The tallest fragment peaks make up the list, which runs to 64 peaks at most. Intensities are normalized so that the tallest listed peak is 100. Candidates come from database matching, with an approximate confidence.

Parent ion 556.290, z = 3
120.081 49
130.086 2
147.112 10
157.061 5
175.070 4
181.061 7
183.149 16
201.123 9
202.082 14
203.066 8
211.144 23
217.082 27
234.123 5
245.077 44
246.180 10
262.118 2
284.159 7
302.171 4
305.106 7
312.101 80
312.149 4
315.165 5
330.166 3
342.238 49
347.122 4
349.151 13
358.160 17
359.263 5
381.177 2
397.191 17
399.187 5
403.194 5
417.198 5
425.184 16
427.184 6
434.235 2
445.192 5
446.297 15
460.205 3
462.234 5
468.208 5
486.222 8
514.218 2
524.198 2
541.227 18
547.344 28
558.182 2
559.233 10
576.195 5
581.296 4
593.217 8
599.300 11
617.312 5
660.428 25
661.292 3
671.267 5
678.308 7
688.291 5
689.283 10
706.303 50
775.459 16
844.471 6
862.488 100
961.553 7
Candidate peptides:
1. DEISNFVSDLTSLVK: very high
Elemental formula: C73H119N17O27; Theoretical neutral mass: 1665.8461 Da; Intensity explained: 70%; Backbone bonds with an ion: 13 of 14; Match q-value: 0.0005; Protein match: Uncharacterized protein (PSYICH_LOCUS3231, A0A9P0CLP0); Residues: 134-148; Species: Psylliodes chrysocephalus
Annotation:
120.081 49 imm. F
130.086 2 y1-NH3+
147.112 10 y1+
157.061 5 ?
175.070 4 internal-SD-CO
181.061 7 ?
183.149 16 ?
201.123 9 internal-IS
202.082 14 internal-SN
203.066 8 internal-SD
211.144 23 ?
217.082 27 a2+
234.123 5 internal-NF-CO
245.077 44 b2+
246.180 10 y2+
262.118 2 internal-NF
284.159 7 internal-LTS-H2O
302.171 4 internal-LTS
305.106 7 ?
312.101 80 ?
312.149 4 ?
315.165 5 internal-ISN
330.166 3 a3+
342.238 49 y3-NH3+
347.122 4 ?
349.151 13 internal-SNF
358.160 17 b3+
359.263 5 y3+
381.177 2 ?
397.191 17 ?
399.187 5 ?
403.194 5 ?
417.198 5 a4+
425.184 16 ?
427.184 6 b4-H2O+
434.235 2 ?
445.192 5 b4+
446.297 15 y4+
460.205 3 ?
462.234 5 internal-ISNF
468.208 5 ?
486.222 8 ?
514.218 2 ?
524.198 2 ?
541.227 18 b5-H2O+
547.344 28 y5+
558.182 2 ?
559.233 10 b5+
576.195 5 ?
581.296 4 ?
593.217 8 ?
599.300 11 ?
617.312 5 ?
660.428 25 y6+
661.292 3 ?
671.267 5 ?
678.308 7 a6+
688.291 5 b6-H2O+
689.283 10 b6-NH3+
706.303 50 b6+
775.459 16 y7+
844.471 6 y8-H2O+
862.488 100 y8+
961.553 7 y9+

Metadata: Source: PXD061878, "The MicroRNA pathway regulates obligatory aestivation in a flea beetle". Sample organism: Psylliodes chrysocephalus. Sample details: material: whole body, adult females (pool of 4). Proteolysis: trypsin. Run on Q Exactive, fragmented with HCD.